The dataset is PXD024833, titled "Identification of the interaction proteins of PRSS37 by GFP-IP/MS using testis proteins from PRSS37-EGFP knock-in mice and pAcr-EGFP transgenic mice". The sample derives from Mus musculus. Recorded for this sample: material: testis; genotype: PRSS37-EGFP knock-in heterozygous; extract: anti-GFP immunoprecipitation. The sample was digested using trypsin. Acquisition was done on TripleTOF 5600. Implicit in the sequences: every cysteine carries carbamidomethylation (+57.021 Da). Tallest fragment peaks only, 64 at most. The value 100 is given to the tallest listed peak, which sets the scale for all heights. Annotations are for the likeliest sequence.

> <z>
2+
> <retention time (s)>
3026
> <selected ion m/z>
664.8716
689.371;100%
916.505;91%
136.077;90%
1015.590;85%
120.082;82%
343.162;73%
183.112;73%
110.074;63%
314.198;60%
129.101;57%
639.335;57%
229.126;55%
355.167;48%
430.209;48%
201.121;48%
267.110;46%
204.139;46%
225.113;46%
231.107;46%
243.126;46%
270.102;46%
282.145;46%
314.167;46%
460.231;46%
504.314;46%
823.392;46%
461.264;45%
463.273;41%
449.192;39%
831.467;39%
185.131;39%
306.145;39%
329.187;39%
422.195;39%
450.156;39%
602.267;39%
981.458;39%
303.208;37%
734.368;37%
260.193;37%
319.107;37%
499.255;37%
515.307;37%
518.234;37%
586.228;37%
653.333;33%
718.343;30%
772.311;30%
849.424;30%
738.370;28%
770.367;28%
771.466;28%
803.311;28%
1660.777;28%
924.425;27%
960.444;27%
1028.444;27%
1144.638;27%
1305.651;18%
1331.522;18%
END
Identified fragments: y2 = 260.193 | y4 = 461.264 | y6 = 689.371 | y8 = 916.505 | y9 = 1015.590 | y10 = 1144.638 | b2 = 185.131 | b3 = 314.167 | y1-H2O = 129.101 | b7-NH3 = 738.370
Top hit: LAEVNIDISNIK, very strong
Chemical formula: C58H101N15O20 | Calculated mass: 1327.7347 Da | Intensity explained: 21% | Source protein: Glycerol kinase 2 (Gk2, Q9WU65) | Residues: 75-86 | Species: Mus musculus | Stretches of unproven order: L1-A2, N5-I6, D7-I8, S9-N10, I11-K12